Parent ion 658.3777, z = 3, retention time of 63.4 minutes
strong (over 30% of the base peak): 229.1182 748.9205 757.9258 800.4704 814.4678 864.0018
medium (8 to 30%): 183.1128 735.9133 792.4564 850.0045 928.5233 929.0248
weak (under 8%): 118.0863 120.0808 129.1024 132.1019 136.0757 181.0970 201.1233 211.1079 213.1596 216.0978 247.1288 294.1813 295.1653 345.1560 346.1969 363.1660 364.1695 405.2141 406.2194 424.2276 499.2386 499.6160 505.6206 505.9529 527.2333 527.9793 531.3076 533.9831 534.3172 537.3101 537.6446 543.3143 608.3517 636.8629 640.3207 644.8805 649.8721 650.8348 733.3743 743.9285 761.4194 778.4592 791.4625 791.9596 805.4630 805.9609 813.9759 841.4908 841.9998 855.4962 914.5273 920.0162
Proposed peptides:
- RYTRKVPQVSTPTLVEV	90%
Mods: none | Chemical formula: C88H149N25O26 | Mass error: +0.4 ppm | Bond coverage: 5 of 16 | From protein: Albumin (ALB, P02769) | Position in protein: 433-449 | Protein's organism: Bos taurus | Order not fixed by the main ion series: R1-S10, T11-T13
What each peak is: b14 2+ = 814.4678, b15 2+ = 864.0018, y2-H2O = 229.1182, b13-H2O 2+ = 748.9205, b13 2+ = 757.9258, b16 2+ M+1 = 929.0248, b16 2+ = 928.5233, y2 = 247.1288, b14-NH3 2+ = 805.9609, b11-H2O 2+ = 649.8721, b14-H2O 2+ = 805.4630, imm. Y = 136.0757, y1 = 118.0863, b15-NH3 2+ = 855.4962, y3 = 346.1969, int. LV = 213.1596, b16-NH3 2+ = 920.0162, b10 2+ = 608.3517

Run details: Biological source: Homo sapiens. Recorded for this sample: extract: HLA-I bound peptides (immunoprecipitation). These peptides were analyzed without prior protease digestion. The spectra come from Orbitrap Fusion Lumos, and fragmentation was by HCD.